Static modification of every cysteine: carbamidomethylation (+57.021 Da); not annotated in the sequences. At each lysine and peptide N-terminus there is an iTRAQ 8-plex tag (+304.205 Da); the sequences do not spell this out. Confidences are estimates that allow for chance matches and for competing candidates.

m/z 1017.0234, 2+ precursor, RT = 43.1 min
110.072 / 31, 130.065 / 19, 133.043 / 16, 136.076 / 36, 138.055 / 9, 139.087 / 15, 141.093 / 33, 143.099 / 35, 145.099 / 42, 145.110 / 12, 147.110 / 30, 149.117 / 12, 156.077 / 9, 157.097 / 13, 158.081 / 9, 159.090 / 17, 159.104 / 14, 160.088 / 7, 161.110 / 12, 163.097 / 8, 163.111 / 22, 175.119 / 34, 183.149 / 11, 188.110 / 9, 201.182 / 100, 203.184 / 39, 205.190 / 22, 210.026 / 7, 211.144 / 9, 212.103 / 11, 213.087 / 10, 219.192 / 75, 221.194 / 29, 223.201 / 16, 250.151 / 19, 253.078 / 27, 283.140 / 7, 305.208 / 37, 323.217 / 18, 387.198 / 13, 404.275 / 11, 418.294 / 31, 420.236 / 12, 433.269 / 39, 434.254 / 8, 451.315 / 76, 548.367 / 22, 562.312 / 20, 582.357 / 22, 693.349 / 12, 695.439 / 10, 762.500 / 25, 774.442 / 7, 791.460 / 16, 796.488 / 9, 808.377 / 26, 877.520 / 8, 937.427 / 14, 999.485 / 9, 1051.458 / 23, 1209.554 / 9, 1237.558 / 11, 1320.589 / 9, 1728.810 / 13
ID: QEMDENWTLMK (confidence 0.99)
Modified residues: only the fixed ones; Cleavages seen: 10 of 10; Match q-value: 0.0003; From protein: Putative xaa-Pro aminopeptidase 1 (C7M84_006832, A0A423TDZ7); Protein positions: 84-94; Precursor neutral mass: 2032.032 Da
Fragment matches: 159.090 -> imm. W, 433.269 -> b1, 451.315 -> y1, 562.312 -> b2, 582.357 -> y2, 693.349 -> b3, 695.439 -> y3, 796.488 -> y4, 808.377 -> b4, 937.427 -> b5, 1051.458 -> b6, 1237.558 -> b7, 1320.589 -> b8-H2O

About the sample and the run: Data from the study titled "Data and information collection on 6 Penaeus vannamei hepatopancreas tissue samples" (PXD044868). The sample is from Penaeus vannamei. Proteins were cut into peptides with trypsin. Spectra were acquired on Q Exactive HF.